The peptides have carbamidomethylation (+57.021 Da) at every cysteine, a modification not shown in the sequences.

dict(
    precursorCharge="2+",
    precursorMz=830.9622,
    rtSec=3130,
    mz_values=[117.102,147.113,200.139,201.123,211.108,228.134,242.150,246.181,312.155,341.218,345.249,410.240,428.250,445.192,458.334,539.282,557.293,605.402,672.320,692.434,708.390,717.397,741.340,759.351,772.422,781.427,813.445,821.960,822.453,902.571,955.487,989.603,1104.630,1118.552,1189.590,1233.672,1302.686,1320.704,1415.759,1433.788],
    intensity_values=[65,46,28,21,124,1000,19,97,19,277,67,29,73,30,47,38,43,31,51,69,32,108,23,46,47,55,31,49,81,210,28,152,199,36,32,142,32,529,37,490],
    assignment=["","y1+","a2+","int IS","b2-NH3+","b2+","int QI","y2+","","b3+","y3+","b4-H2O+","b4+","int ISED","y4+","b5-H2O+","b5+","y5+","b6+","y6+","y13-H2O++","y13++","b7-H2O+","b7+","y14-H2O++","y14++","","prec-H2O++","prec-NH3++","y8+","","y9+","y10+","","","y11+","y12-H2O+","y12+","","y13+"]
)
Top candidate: VQISEDSPISFLVVK
Certainty: confident
Other possibilities: none
Elemental formula: C76H125N17O24 | Mass error: +0.9 ppm | Cleavages seen: 13 of 14 | Order not shown by the fragments: P8-I9

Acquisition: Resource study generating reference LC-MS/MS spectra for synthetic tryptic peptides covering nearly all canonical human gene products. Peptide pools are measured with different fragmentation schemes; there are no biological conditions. Experimental condition: run type: standard. Fragmentation mode: HCD. No biological sample was used; the peptides were synthesised.